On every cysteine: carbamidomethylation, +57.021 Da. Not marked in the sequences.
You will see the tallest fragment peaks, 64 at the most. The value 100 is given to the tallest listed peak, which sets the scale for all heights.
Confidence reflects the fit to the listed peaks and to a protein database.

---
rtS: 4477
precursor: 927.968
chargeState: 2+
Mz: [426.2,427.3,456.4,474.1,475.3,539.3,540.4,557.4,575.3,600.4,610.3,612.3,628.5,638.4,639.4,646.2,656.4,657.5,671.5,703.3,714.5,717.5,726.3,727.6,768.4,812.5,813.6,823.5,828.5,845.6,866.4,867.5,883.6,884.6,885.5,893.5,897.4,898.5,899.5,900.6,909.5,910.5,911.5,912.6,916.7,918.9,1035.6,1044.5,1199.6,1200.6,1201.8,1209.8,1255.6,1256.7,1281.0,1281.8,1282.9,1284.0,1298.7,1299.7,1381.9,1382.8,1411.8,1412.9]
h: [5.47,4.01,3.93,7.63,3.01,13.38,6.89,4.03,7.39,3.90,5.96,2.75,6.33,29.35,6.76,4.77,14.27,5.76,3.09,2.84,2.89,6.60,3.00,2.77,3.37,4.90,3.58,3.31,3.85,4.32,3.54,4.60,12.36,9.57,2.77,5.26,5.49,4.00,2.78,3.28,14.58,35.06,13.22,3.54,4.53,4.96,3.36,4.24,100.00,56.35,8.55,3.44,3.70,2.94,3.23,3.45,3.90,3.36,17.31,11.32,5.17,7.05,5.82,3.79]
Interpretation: TVGWLVPADAQAATPDSR
Certainty: firm, 99%
Formula: C81H127N23O27
Calculated mass: 1853.9272 Da
Bonds covered: 7 of 17
Neutral mass: 1853.921 Da
Explained peaks: b4-H2O 426.2, b5-H2O 539.3, y5 575.3, y12 2+ 600.4, b6-H2O 638.4, b6-H2O 13C 639.4, y6 646.2, b6 656.4, b6 13C 657.5, y7 717.5, y8 845.6, y12 1199.6, y12 13C 1200.6, b12 1209.8, y13 1298.7, y13 13C 1299.7, y14 1411.8, y14 13C 1412.9

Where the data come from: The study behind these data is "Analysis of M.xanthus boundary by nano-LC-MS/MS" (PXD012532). Sample: Myxococcus xanthus DK 1622. Proteomics of Myxococcus xanthus colony boundaries formed between wild-type DK1622 and the incompatible immunity mutant ΔMXAN_0049 on agar plates. Cells from the boundary zone are compared with cells from non-boundary interaction zones (DK1622 against DK1622 and ΔMXAN_0049 against ΔMXAN_0049), with three biological replicates each. The proteins were cleaved with trypsin. How were the spectra acquired? On LTQ Orbitrap Velos, using CID. Fragment masses are of low resolution, good to about 0.5 m/z.